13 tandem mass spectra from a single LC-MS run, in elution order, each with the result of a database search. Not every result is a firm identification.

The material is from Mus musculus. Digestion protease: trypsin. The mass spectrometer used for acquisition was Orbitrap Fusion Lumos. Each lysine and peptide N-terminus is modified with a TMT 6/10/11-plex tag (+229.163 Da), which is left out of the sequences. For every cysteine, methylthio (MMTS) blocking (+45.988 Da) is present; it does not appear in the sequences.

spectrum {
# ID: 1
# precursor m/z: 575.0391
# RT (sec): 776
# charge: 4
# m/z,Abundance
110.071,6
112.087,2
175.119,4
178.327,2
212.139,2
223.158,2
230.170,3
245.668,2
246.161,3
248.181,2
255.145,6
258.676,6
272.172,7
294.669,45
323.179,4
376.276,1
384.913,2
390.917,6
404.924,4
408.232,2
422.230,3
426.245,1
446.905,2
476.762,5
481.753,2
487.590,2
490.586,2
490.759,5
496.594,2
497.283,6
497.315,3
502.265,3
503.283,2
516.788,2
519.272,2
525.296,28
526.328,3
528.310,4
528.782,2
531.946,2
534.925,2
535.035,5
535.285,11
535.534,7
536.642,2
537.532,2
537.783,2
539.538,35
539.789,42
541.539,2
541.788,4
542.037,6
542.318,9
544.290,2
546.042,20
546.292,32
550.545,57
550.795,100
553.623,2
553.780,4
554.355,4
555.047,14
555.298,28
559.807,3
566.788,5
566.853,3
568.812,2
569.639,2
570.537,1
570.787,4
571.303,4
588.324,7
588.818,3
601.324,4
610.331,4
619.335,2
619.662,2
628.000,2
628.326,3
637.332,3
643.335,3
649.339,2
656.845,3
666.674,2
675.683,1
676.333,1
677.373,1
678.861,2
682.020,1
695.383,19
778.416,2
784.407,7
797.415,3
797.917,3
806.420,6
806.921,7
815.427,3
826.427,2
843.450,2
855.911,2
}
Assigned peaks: y1 (175.119) | y2 (272.172) | y4 (497.283) | y6 (695.383) | y7^2 (426.245) | y9^2 (525.296) | y10^2 (568.812) | y11^2 (619.335) | y15^2 (815.427) | b12^3 (534.925) | y2-17 (255.145) | y6-18 (677.373) | y9-17^2 (516.788) | y10-18^2 (559.807) | y11-18^2 (610.331) | y12-18^2 (678.861) | y15-18^2 (806.420) | b7-98^2 (481.753) | parent-98^4 (550.545) | parent-18^4 (570.537) | parent-17^4 (570.787) | immonium H (110.071) | immonium R-17 (112.087) | intact tag (230.170) | parent-98^4 M+1 (550.795) | y15-18^2 M+1 (806.921)
Putative IDs:
- RS(ph)N(deam)GPTHTSPTRPTPQPR, 75%
- RSNGPTHTS(ph)PTRPTPQPR picked at isotope +1, 10%

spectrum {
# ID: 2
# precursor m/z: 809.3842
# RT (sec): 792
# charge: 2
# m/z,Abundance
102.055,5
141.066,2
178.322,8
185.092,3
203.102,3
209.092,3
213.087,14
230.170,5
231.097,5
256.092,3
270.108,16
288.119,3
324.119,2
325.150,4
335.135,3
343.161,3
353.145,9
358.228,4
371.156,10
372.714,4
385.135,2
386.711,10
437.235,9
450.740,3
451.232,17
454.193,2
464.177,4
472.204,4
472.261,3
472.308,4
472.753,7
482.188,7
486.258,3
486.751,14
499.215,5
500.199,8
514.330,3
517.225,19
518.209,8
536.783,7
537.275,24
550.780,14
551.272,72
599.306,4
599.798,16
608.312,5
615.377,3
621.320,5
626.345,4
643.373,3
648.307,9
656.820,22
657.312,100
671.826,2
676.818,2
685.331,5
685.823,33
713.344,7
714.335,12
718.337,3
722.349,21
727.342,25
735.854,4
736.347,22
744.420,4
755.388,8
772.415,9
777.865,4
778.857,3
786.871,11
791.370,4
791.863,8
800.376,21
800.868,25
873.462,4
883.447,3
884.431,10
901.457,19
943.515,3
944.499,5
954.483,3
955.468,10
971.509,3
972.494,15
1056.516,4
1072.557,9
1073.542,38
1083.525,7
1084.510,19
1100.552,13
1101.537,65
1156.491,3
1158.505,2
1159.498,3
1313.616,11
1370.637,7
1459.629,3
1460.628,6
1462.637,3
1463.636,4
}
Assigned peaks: y5 (518.209) | b1 (358.228) | b2 (514.330) | b3 (643.373) | b4 (772.415) | b6 (971.509) | b6^2 (486.258) | b7 (1100.552) | b7^2 (550.780) | b8^2 (599.306) | b9^2 (656.820) | b10^2 (685.331) | b11^2 (735.854) | y2-18 (231.097) | y3-18 (288.119) | y5-18 (500.199) | b3-17 (626.345) | b4-17 (755.388) | b5-17 (883.447) | b6-17 (954.483) | b7-17 (1083.525) | b9-17^2 (648.307) | b10-17^2 (676.818) | b11-17^2 (727.342) | a3 (615.377) | a4 (744.420) | a6 (943.515) | a7 (1072.557) | parent-18^2 (800.376) | parent-17^2 (800.868) | int PDG (270.108) | int PDGT (371.156) | immonium E (102.055) | intact tag (230.170)
Putative IDs:
- QREEQAEPDGTE, 99%

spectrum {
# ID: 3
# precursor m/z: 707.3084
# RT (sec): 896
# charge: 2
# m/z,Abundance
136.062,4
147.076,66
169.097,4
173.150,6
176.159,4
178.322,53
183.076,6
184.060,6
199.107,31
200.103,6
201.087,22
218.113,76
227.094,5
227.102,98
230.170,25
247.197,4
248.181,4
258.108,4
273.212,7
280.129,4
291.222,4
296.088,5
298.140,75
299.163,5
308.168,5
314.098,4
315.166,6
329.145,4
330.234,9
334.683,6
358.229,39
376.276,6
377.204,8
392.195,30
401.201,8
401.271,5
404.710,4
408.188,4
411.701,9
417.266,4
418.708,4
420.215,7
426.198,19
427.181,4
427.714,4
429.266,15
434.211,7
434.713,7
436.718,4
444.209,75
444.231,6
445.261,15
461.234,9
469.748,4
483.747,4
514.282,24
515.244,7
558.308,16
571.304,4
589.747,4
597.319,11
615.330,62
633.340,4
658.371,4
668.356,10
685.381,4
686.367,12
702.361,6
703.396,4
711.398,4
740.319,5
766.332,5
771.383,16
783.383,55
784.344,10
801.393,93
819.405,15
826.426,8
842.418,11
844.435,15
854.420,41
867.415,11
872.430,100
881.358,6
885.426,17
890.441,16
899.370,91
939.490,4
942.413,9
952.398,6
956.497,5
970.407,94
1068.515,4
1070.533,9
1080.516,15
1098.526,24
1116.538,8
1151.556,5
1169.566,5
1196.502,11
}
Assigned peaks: y1 (147.076) | y2 (218.113) | y4 (444.209) | y5 (515.244) | b1 (358.229) | b2 (445.261) | b5 (784.344) | b6 (899.370) | b7 (970.407) | b9 (1196.502) | y2-18 (200.103) | y2-17 (201.087) | y3-18 (329.145) | y4-18 (426.198) | y4-17 (427.181) | b3-98 (514.282) | b4-98 (615.330) | b5-98 (686.367) | b5-18 (766.332) | b6-98 (801.393) | b6-18 (881.358) | b7-98 (872.430) | b7-18 (952.398) | b9-98 (1098.526) | b10-98 (1169.566) | a1 (330.234) | a2 (417.266) | a7 (942.413) | int AP (169.097) | int PE-28 (199.107) | int PE (227.102) | int ADA (258.108) | int APE-18 (280.129) | int APE (298.140) | intact tag (230.170)
Putative IDs:
- QSS(ph)TADAPEAQ, 95%

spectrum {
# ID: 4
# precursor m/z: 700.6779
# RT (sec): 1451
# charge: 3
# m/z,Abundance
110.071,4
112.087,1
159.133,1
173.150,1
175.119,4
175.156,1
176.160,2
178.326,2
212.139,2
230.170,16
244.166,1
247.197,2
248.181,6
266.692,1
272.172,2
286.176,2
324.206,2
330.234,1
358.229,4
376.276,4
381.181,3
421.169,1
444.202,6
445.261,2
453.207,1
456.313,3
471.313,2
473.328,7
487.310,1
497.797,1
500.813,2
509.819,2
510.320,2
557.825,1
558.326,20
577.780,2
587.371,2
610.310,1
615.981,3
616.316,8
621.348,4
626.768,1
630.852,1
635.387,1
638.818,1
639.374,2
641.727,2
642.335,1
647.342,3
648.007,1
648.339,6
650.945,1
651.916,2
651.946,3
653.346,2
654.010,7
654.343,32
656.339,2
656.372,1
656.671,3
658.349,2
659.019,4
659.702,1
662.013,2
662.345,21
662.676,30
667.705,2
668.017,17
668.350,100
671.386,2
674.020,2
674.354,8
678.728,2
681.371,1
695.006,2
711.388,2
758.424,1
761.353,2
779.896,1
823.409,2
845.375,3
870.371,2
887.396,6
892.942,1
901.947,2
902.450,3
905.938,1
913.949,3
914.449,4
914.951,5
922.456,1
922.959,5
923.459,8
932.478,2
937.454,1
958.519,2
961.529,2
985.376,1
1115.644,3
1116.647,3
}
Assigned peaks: y1 (175.119) | y2 (272.172) | y3 (421.169) | y6 (761.353) | y6^2 (381.181) | y8 (985.376) | b1 (358.229) | b2 (445.261) | b5^2 (500.813) | b6 (1115.644) | b6^2 (558.326) | y8-98 (887.396) | y8-98^2 (444.202) | b8-98^2 (621.348) | a1 (330.234) | parent-98^3 (668.017) | parent-17^3 (695.006) | immonium R-17 (112.087) | intact tag (230.170) | b6 M+1 (1116.647)
Putative IDs:
- QSPTKN(deam)GS(ph)PSRCPR, 80%

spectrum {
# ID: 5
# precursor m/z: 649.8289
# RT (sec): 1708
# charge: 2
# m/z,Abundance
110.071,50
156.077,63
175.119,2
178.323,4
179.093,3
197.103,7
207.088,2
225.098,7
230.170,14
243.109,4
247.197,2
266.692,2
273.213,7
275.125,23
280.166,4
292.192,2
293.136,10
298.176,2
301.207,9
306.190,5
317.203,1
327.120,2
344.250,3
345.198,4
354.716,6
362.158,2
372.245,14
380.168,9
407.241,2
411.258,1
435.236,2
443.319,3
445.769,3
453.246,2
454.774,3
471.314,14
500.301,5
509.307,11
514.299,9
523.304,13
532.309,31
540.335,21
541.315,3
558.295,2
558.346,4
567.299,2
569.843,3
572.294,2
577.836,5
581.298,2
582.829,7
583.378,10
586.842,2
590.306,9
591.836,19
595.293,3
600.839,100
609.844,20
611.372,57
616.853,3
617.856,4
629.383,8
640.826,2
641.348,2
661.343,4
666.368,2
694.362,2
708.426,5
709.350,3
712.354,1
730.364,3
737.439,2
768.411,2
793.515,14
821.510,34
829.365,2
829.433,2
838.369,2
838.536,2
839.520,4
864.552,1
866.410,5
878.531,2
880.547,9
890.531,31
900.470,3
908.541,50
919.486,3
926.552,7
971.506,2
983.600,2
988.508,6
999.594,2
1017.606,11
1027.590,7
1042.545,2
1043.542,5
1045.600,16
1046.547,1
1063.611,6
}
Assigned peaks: y1 (156.077) | y2 (293.136) | y3 (380.168) | y5 (590.306) | y6 (661.343) | b1 (301.207) | b2 (372.245) | b3 (471.314) | b5 (709.350) | b7 (919.486) | b9^2 (572.294) | y2-18 (275.125) | y3-18 (362.158) | y7-98 (730.364) | y8-98 (829.433) | y9-98 (900.470) | b4-98 (540.335) | b5-98 (611.372) | b6-98 (708.426) | b7-98 (821.510) | b8-98 (908.541) | b8-18 (988.508) | b9-98 (1045.600) | b9-98^2 (523.304) | a1 (273.213) | a2 (344.250) | a3 (443.319) | parent-98^2 (600.839) | parent-18^2 (640.826) | int SH-28 (197.103) | int SH-18 (207.088) | int SH (225.098) | int PLS-18 (280.166) | int PLS (298.176) | int PLSH (435.236) | immonium H (110.071) | intact tag (230.170)
Putative IDs:
- AAVS(ph)APLSHH, 99%

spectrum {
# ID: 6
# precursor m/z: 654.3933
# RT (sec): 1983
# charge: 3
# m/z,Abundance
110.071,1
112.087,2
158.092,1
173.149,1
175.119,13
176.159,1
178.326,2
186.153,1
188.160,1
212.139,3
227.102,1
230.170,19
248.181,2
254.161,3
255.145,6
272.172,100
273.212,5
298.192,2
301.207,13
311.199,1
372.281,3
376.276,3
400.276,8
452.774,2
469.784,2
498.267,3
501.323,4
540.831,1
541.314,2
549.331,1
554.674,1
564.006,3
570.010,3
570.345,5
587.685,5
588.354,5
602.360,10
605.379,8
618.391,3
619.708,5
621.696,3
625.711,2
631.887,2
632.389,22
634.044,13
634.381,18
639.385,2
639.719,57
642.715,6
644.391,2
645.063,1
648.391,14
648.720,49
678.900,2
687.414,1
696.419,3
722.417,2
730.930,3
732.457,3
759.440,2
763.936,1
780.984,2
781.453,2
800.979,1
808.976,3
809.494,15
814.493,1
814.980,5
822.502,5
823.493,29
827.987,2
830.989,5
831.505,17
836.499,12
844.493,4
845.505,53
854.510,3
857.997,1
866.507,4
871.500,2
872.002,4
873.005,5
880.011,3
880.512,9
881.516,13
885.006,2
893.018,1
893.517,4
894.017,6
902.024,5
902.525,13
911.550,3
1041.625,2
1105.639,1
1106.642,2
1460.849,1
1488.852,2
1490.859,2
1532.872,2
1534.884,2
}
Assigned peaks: y1 (175.119) | y2 (272.172) | y4 (498.267) | y10^2 (687.414) | y11 (1460.849) | y11^2 (730.930) | y12^2 (781.453) | y13^2 (830.989) | b1 (301.207) | b2 (400.276) | b3 (501.323) | b4 (588.354) | b7^2 (469.784) | b10^2 (732.457) | b11^2 (780.984) | b12^2 (845.505) | y1-17 (158.092) | y2-18 (254.161) | y2-17 (255.145) | y10-17^2 (678.900) | y11-17^2 (722.417) | b4-18 (570.345) | b12-18^2 (836.499) | a1 (273.212) | a2 (372.281) | parent-18^3 (648.391) | parent-17^3 (648.720) | int PE (227.102) | immonium R-17 (112.087) | intact tag (230.170)
Putative IDs:
- AVTSPPRVKS(-h2o)PEPR, 75%

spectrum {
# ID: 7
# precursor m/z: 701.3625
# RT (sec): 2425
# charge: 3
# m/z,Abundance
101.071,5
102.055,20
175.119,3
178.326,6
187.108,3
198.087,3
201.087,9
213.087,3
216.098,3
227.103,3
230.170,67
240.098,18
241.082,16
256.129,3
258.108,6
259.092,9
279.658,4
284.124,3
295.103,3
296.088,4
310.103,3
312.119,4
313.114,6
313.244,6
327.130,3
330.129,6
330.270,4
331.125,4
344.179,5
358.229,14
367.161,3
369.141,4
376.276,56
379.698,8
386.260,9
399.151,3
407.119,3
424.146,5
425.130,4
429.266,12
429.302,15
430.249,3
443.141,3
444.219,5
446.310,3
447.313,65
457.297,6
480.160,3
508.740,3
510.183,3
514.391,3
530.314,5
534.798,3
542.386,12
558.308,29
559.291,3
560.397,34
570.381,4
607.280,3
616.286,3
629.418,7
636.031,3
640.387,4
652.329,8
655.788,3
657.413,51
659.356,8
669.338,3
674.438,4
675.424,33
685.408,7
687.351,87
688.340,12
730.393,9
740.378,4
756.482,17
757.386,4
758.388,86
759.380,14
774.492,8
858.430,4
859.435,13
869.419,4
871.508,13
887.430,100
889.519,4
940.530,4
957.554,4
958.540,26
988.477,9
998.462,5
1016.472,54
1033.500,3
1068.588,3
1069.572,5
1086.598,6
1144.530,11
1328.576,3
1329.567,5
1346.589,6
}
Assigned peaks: y1 (376.276) | b1 (358.229) | b2 (429.266) | b3 (558.308) | b4 (687.351) | b5 (758.388) | b6 (887.430) | b7 (1016.472) | b8 (1144.530) | b4-18 (669.338) | b5-18 (740.378) | b6-18 (869.419) | b7-18 (998.462) | a3 (530.314) | a4 (659.356) | a5 (730.393) | a6 (859.435) | a7 (988.477) | int NT-18 (198.087) | int AE (201.087) | int NT (216.098) | int EQ-18 (240.098) | int EE-18 (241.082) | int EQ (258.108) | int EE (259.092) | int AEE-18 (312.119) | int AEE (330.129) | immonium Q (101.071) | immonium E (102.055) | intact tag (230.170)
Putative IDs:
- QAEEAEEQANTNLS(-h2o)K, 60%
- QAEEAEEQANT(-h2o)NLSK, 30%
Same sequence; the site is what is uncertain.

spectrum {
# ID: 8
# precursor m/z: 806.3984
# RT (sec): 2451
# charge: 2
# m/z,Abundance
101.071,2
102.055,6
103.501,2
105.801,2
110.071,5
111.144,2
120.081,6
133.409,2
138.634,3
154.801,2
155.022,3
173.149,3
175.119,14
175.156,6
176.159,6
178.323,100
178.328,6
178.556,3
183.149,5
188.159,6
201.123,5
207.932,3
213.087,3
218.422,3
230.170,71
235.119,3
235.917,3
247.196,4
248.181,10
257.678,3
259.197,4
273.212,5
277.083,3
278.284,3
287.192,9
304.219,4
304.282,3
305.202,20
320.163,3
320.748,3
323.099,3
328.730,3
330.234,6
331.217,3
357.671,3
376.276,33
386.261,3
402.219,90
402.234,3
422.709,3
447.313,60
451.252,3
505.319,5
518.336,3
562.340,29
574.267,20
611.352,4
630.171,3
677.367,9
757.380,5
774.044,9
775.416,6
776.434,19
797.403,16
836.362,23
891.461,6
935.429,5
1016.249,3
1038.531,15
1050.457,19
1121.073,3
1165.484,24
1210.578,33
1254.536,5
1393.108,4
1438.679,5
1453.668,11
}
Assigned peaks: y1 (376.276) | y2 (447.313) | y3 (562.340) | y4 (677.367) | y5 (776.434) | y6 (891.461) | y7 (1038.531) | y9 (1210.578) | b1 (287.192) | b2 (402.219) | b4 (574.267) | b6 (836.362) | b7 (935.429) | b8 (1050.457) | b9 (1165.484) | a1 (259.197) | immonium F (120.081) | intact tag (230.170)
Putative IDs:
- GDGDFDVDDAK, 99%

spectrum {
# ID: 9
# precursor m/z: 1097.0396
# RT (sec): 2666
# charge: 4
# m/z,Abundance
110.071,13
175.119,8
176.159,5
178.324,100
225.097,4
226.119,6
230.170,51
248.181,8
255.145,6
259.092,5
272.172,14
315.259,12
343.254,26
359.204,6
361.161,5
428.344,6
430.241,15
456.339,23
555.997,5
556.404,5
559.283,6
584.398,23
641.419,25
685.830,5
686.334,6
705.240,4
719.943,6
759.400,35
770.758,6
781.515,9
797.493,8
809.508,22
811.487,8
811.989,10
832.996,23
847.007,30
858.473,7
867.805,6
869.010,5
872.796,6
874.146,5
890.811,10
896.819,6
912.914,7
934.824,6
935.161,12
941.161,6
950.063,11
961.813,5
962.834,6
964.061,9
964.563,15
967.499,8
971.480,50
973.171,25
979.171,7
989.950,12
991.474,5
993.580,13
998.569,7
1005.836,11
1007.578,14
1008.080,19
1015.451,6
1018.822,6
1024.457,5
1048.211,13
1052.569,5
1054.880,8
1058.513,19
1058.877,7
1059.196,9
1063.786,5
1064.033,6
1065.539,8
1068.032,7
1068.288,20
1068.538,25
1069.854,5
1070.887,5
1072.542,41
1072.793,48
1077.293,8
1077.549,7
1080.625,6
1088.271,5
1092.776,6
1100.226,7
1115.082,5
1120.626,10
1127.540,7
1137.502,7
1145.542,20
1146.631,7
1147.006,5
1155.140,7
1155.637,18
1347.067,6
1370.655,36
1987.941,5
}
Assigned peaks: y1 (175.119) | y2 (272.172) | y3 (359.204) | y4 (430.241) | y5 (559.283) | y7 (759.400) | y9 (971.480) | y10 (1058.513) | y11 (1145.542) | y13 (1370.655) | y13^2 (685.830) | y19^2 (989.950) | y25^2 (1347.067) | b1 (343.254) | b2 (456.339) | b3 (584.398) | b4 (641.419) | b6 (809.508) | b9 (1080.625) | b12^2 (811.487) | b13^2 (847.007) | b15^2 (964.061) | b16^2 (1007.578) | b18^2 (1120.626) | y2-17 (255.145) | y11-18 (1127.540) | y20-98^2 (1024.457) | y22-98^2 (1137.502) | b16-18^2 (998.569) | b19-98^2 (1155.140) | a1 (315.259) | a2 (428.344) | a3 (556.404) | a6 (781.515) | parent-98^4 (1072.542) | parent-17^4 (1092.776) | int HS (225.097) | int PQ (226.119) | immonium H (110.071) | intact tag (230.170) | y13^2 M+1 (686.334) | b12^2 M+1 (811.989) | b15^2 M+1 (964.563) | b16^2 M+1 (1008.080) | parent-98^4 M+1 (1072.793) | b19-98^2 M+1 (1155.637)
Putative IDs:
- LLQGPAPSSPSKAPHSPES(ph)PGHSDN(deam)PQSSPDSLEASPR, 85%

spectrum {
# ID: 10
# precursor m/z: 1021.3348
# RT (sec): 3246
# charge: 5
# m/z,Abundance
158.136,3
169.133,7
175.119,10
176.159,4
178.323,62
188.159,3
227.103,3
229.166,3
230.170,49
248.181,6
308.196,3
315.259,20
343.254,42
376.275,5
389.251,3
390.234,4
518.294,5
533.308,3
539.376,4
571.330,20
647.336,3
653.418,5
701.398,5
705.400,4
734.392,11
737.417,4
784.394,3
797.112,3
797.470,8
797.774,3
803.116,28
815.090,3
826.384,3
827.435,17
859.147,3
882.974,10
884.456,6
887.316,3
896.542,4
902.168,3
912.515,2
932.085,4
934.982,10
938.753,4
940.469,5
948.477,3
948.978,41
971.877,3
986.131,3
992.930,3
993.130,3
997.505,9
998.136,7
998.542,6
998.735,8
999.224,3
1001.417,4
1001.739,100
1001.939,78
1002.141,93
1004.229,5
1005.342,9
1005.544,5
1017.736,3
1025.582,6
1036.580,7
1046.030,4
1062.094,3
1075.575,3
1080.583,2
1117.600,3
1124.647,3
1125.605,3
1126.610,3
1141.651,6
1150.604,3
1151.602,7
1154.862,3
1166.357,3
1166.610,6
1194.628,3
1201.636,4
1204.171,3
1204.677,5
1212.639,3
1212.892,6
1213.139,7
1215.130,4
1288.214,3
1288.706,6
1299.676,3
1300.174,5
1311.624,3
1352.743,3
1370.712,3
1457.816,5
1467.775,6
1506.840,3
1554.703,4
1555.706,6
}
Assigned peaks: y1 (175.119) | y3 (389.251) | y4 (518.294) | y5 (647.336) | y6 (784.394) | y7 (1141.651) | y7^2 (571.330) | y9 (1370.712) | y10 (1467.775) | y10^2 (734.392) | y13^2 (882.974) | y17^2 (1204.171) | y17^3 (803.116) | b1 (343.254) | b3 (539.376) | b4 (653.418) | b6 (797.470) | b7 (896.542) | b8 (1025.582) | b9 (1124.647) | b11^2 (705.400) | b13^2 (827.435) | b14^2 (884.456) | b15^2 (948.978) | b16^2 (997.505) | b17^2 (1046.030) | b20^2 (1215.130) | y19-98^2 (1288.214) | b15-17^2 (940.469) | a1 (315.259) | parent-17^5 (1017.736) | int PPL (308.196) | int PPPLQ (533.308) | intact tag (230.170) | y17^2 M+1 (1204.677) | y19-98^2 M+1 (1288.706)
Putative IDs:
- LPVNSGVEVEREDNEPPPLQVS(ph)PTSKPTVPNDKHEEITR picked at isotope +1, 75%
- LPVNSGVEVEREDNEPPPLQVSPTS(ph)KPTVPNDKHEEITR picked at isotope +1, 10%
- LPVNSGVEVEREDNEPPPLQVSPT(ph)SKPTVPNDKHEEITR picked at isotope +1, 5%
- LPVNSGVEVEREDNEPPPLQ(deam)VS(ph)PTSKPTVPNDKHEEITR, 5%

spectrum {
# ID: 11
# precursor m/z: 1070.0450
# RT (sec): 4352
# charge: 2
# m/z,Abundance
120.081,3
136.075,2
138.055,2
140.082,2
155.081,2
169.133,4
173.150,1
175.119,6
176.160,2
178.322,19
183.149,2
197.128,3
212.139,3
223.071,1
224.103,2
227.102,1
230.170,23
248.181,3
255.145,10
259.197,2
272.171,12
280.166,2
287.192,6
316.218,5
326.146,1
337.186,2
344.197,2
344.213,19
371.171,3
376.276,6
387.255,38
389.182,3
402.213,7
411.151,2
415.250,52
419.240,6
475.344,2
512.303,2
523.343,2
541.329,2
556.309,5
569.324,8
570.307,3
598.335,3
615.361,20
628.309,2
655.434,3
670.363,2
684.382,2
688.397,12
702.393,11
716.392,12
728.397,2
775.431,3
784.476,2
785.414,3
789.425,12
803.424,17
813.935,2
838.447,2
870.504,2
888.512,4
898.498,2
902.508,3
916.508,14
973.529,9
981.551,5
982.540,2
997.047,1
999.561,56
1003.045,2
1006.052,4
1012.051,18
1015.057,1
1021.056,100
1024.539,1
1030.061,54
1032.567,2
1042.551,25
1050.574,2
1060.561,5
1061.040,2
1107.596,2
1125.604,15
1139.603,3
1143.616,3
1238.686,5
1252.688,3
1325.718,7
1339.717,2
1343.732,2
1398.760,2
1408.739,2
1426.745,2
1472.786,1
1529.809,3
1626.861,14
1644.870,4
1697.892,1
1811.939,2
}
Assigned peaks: y1 (175.119) | y2 (272.171) | y3 (419.240) | y5 (615.361) | y6 (702.393) | y7 (789.425) | y8 (902.508) | y9 (999.561) | b1 (287.192) | b2 (344.213) | b3 (415.250) | b4 (512.303) | b5 (569.324) | b6 (716.392) | b7 (803.424) | b8 (916.508) | b9 (973.529) | y2-17 (255.145) | y3-17 (402.213) | y5-17 (598.335) | y6-18 (684.382) | y9-18 (981.551) | y9-17 (982.540) | y11-98 (1125.604) | y12-98 (1238.686) | y13-98 (1325.718) | y14-98 (1472.786) | y15-98 (1529.809) | y16-98 (1626.861) | y16-98^2 (813.935) | y17-98 (1697.892) | b7-18 (785.414) | b8-18 (898.498) | b10-98 (1042.551) | b11-98 (1139.603) | b12-98 (1252.688) | b13-98 (1339.717) | b14-98 (1426.745) | a1 (259.197) | a2 (316.218) | a3 (387.255) | a5 (541.329) | a6 (688.397) | a7 (775.431) | a8 (888.512) | parent-98^2 (1021.056) | parent-18^2 (1061.040) | int PG (155.081) | int PV-28 (169.133) | int PV (197.128) | int PVF (344.197) | int PGFS (389.182) | immonium F (120.081) | intact tag (230.170)
Putative IDs:
- GGAPGFSLGS(ph)PLSSPVFPR, 99%

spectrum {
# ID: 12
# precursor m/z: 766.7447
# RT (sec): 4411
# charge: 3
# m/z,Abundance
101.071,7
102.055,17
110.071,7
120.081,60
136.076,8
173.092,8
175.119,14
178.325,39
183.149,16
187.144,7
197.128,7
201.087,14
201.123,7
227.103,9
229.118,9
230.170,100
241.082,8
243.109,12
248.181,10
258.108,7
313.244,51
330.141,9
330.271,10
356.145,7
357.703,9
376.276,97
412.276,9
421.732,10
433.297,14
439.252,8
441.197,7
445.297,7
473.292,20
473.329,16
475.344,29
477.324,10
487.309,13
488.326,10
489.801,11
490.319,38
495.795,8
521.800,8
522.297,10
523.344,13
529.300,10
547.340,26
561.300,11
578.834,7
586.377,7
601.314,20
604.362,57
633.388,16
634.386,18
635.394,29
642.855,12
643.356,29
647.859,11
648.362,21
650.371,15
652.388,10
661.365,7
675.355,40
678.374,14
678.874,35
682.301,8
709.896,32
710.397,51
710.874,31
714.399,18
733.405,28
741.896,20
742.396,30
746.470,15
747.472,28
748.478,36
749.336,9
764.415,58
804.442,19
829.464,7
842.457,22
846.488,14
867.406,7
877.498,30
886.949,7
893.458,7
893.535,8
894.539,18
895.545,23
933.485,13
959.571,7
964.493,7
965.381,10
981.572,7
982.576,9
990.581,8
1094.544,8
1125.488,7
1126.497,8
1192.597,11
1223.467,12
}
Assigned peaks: y1 (376.276) | y2 (475.344) | y5 (846.488) | y6 (959.571) | b3 (601.314) | b4 (714.399) | b5 (842.457) | y3-18 (586.377) | y5-17 (829.464) | immonium Q (101.071) | immonium E (102.055) | immonium F (120.081) | intact tag (230.170)
Putative IDs:
- ENQLQLSCFINQEVK picked at isotope +1, 99%

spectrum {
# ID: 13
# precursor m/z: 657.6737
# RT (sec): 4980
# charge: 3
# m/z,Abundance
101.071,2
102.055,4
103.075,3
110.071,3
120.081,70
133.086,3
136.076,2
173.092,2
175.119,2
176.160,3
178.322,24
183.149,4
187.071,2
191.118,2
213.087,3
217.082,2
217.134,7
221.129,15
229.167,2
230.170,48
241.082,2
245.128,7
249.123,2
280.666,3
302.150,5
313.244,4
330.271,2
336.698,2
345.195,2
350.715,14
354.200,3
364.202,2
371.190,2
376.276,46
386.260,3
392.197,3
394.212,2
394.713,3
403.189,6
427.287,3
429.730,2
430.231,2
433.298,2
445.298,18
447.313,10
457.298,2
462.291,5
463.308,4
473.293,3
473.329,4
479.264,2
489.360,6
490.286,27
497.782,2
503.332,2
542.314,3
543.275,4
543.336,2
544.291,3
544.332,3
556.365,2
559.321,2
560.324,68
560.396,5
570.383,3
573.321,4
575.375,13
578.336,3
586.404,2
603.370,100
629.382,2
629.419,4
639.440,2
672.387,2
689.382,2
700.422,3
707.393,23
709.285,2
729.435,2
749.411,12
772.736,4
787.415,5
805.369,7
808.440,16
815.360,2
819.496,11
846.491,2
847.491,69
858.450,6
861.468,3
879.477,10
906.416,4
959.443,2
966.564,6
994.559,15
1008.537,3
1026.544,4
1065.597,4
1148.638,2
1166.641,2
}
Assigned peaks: y1 (376.276) | y2 (543.275) | y4 (805.369) | y4^2 (403.189) | y5 (906.416) | b2 (490.286) | b3 (603.370) | b4 (700.422) | b5 (847.491) | b6 (994.559) | b7 (1065.597) | b8 (1166.641) | y2-98 (445.298) | y3-98 (560.324) | y3-98^2 (280.666) | y4-98 (707.393) | y4-98^2 (354.200) | y5-98 (808.440) | y6-98 (879.477) | y6-18 (959.443) | y7-98 (1026.544) | b8-18 (1148.638) | a2 (462.291) | a3 (575.375) | a5 (819.496) | a6 (966.564) | int AT (173.092) | int PF-28 (217.134) | int TF-28 (221.129) | int PF (245.128) | int TF (249.123) | int PFF (392.197) | immonium F (120.081) | immonium Y (136.076) | intact tag (230.170)
Putative IDs:
- PYIPFFATFDS(ph)K, 99%